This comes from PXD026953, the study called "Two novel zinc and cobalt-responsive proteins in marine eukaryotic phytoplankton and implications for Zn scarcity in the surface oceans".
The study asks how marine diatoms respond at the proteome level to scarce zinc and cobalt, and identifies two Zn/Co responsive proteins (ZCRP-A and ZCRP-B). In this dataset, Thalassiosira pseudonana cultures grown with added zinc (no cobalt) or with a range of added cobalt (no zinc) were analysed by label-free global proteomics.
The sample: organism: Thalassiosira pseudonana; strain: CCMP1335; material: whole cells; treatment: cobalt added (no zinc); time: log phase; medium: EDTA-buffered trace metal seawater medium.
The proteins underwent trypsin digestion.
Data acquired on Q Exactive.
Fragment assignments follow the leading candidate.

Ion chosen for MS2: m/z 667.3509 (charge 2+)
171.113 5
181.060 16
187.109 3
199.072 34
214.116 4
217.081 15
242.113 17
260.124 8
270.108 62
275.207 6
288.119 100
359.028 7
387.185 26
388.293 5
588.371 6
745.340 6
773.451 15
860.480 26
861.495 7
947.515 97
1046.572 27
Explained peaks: y(2) = 275.21 | y(3) = 388.29 | y(5) = 588.37 | y(7) = 773.45 | y(8) = 860.48 | y(9) = 947.52 | b(2) = 217.08 | b(3) = 288.12 | b(4) = 387.19 | b(2)-H2O = 199.07 | b(3)-H2O = 270.11 | a(3) = 260.12 | internal AV = 171.11 | internal VS = 187.11
Leading candidate: [Acetyl]-SSAVSSGQAEIKK
ID confidence: near certain, 99%
Next best: -
Molecular formula: C55H96N16O22
Theoretical neutral mass: 1332.6885 Da
Error: -0.9 ppm
Bond coverage: 8 of 12
Source protein: Nitrate/nitrite transporter (NRT2, B5YNF5)
Protein positions: 2-14
Residues the ladder does not order: S1-S2, G7-Q8, A9-E10